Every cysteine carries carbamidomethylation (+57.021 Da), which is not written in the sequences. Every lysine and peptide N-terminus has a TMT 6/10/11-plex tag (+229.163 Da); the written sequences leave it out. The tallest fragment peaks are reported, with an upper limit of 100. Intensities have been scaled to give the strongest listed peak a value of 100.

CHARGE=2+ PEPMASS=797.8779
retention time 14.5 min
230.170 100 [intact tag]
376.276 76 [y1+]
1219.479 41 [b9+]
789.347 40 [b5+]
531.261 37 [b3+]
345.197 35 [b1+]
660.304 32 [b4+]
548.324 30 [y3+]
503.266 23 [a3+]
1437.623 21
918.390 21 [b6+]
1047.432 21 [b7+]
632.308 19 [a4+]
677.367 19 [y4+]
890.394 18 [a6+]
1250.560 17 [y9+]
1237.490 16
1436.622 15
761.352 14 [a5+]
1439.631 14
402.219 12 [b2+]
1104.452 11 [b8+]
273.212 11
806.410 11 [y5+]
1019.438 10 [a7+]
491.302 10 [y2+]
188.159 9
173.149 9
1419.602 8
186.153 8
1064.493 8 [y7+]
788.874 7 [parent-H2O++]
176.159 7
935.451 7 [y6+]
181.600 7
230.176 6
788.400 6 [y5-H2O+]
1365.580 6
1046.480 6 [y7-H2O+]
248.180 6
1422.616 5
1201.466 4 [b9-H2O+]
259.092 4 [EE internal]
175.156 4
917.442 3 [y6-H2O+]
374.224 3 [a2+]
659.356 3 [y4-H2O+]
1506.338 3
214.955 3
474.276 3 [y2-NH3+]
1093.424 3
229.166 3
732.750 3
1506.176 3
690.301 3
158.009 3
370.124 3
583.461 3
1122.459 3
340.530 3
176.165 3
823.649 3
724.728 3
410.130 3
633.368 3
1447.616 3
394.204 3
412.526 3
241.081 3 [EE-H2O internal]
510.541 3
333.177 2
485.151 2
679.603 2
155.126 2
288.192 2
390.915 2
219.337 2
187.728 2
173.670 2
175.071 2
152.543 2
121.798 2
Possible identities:
1) DGEEEEEGDK | almost certain, 99%
PTMs: only the fixed ones; Theoretical neutral mass: 1593.7412 Da; Mass error: +0.0 ppm; Bonds covered: 9 of 9; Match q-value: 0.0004; Precursor neutral mass: 1593.741 Da

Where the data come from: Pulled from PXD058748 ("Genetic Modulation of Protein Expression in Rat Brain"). organism=Rattus norvegicus. Conditions of this sample: material: whole brain. The peptides result from digestion with trypsin. For these measurements the instrument was Orbitrap Fusion and fragmentation was done by HCD.